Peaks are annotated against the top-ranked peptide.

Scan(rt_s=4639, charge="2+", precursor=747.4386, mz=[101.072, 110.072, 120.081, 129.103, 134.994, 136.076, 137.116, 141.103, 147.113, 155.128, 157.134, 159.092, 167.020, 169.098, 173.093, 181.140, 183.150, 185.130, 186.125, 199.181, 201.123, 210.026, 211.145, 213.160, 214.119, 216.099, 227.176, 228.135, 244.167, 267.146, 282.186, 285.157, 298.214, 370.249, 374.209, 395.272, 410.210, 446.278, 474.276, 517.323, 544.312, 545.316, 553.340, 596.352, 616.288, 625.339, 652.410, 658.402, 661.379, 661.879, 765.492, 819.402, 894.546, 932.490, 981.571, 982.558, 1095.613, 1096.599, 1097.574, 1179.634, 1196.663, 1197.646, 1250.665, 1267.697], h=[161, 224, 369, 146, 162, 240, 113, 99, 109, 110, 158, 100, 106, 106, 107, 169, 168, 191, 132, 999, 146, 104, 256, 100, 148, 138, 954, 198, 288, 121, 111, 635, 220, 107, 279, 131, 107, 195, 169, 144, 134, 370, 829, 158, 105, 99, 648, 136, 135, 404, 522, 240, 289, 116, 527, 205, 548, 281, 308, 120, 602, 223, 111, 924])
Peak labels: y_1 181.140, y_2 282.186, y_3 395.272, y_5 553.340, y_6 652.410, y_7 765.492, y_8 894.546, y_9 981.571, y_10 1095.613, y_11 1196.663, y_12 1267.697, b_2 227.176, b_3 298.214, y_11-NH3 1179.634, y_12-NH3 1250.665, a_2 199.181, int LA-CO 157.134, int AT 173.093, int LA 185.130, int LV 213.160, int TN 216.099
Possible sequences:
  ILATNSELVGTLTR(+6) (near certain, 99%)
Modifications: a heavy SILAC label on R14
Theoretical neutral mass: 1492.8556 Da
Error: +4.7 ppm
Matched intensity: 51%
Bonds covered: 11 of 13
Residues whose order the peaks leave open: G10-T11

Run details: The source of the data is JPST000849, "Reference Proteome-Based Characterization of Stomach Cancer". Sample: Homo sapiens. The sample: strain: SNU-16; material: cells; health: stomach cancer; fraction: fraction 6. Protein digestion was performed with trypsin. Instrument and fragmentation method: Q Exactive, HCD.